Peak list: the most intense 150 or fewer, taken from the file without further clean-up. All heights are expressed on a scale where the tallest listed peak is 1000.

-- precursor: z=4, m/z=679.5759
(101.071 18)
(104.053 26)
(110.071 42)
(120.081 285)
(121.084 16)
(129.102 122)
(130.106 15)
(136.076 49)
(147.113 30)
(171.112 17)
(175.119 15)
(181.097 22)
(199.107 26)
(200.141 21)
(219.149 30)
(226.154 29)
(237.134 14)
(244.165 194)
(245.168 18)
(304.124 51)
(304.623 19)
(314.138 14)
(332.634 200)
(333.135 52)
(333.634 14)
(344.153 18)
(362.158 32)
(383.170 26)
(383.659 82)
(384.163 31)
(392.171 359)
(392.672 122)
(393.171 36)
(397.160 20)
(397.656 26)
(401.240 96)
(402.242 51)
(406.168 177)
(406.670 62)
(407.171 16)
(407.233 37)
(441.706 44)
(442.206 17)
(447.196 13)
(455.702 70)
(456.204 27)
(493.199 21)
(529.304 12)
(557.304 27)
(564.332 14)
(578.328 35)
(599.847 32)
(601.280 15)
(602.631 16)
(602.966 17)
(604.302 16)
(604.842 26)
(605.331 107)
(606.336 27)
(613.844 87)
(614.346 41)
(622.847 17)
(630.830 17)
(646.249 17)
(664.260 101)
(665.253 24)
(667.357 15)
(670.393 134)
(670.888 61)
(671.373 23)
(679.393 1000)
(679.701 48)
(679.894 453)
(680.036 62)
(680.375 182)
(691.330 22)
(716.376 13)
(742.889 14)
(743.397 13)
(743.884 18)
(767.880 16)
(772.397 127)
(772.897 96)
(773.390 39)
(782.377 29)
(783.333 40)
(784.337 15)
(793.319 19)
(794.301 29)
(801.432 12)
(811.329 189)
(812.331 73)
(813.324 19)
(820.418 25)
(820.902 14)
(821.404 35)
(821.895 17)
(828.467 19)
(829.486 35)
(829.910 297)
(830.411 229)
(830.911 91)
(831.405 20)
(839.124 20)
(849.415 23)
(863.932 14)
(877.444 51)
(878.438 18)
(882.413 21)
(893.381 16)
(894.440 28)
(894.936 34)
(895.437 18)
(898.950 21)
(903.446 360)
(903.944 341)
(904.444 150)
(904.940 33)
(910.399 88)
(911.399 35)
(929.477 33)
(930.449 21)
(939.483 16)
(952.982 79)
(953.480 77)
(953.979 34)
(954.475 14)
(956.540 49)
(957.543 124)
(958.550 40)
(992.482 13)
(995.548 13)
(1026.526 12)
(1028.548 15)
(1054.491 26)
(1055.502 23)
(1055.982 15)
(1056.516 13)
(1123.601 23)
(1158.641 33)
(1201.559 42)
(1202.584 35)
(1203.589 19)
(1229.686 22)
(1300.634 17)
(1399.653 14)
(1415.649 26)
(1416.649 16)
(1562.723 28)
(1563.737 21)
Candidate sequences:
- HSHMNGFVFN(+0.98)GQRPLDGSQPTYPK, probability 99%
Modifications: deamidation on N10; Formula: C120H175N35O36S; Monoisotopic mass: 2714.2660 Da; Error: +3.1 ppm; Bond coverage: 15 of 23; Protein: Sulfatase (Amuc_1074, B2UR15); Location: 93-116; Neutral mass: 2714.274 Da; Residues whose order the peaks leave open: H1-H3, Q12-D16, S18-Q19, P20-T21
Peak annotations: 147.113 = y1; 244.165 = y2; 407.233 = y3; 605.331 = y5; 820.418 = y7; 877.444 = y8; 743.884 = y13^2; 772.397 = y14^2; 829.910 = y15^2; 903.446 = y16^2; 602.631 = y16^3; 952.982 = y17^2; 362.158 = b3; 493.199 = b4; 304.124 = b5^2; 664.260 = b6; 332.634 = b6^2; 811.329 = b7; 406.168 = b7^2; 910.399 = b8; 455.702 = b8^2; 1055.982 = b19^2; 129.102 = y1-18; 226.154 = y2-18; 820.902 = y15-18^2; 821.404 = y15-17^2; 894.440 = y16-18^2; 894.936 = y16-17^2; 646.249 = b6-18; 793.319 = b7-18; 794.301 = b7-17; 397.160 = b7-18^2; 397.656 = b7-17^2; 893.381 = b8-17; 783.333 = a7; 171.112 = int. PT-28; 181.097 = int. PT-18; 199.107 = int. PT; 101.071 = Q immonium; 104.053 = M immonium; 110.071 = H immonium; 120.081 = F immonium; 136.076 = Y immonium; 121.084 = F immonium M+1; 130.106 = y1-18 M+1; 245.168 = y2 M+1; 304.623 = b5^2 M+1; 333.135 = b6^2 M+1; 333.634 = b6^2 M+2; 406.670 = b7^2 M+1; 407.171 = b7^2 M+2; 456.204 = b8^2 M+1; 602.966 = y16^3 M+1; 606.336 = y5 M+1; 772.897 = y14^2 M+1; 784.337 = a7 M+1; 812.331 = b7 M+1; 830.411 = y15^2 M+1; 830.911 = y15^2 M+2; 895.437 = y16-17^2 M+1; 903.944 = y16^2 M+1; 904.444 = y16^2 M+2; 904.940 = y16^2 M+3; 911.399 = b8 M+1; 953.480 = y17^2 M+1; 953.979 = y17^2 M+2; 954.475 = y17^2 M+3

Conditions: The biological material was derived from Akkermansia muciniphila ATCC BAA-835. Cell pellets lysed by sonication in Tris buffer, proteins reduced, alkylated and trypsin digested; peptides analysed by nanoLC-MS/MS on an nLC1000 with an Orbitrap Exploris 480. Sample conditions: strain: MucT (ATCC BAA-835); material: cells; medium: basal medium; treatment: vehicle control; time: 21 h. Digestion enzyme: trypsin. Setup: Orbitrap Exploris 480, HCD.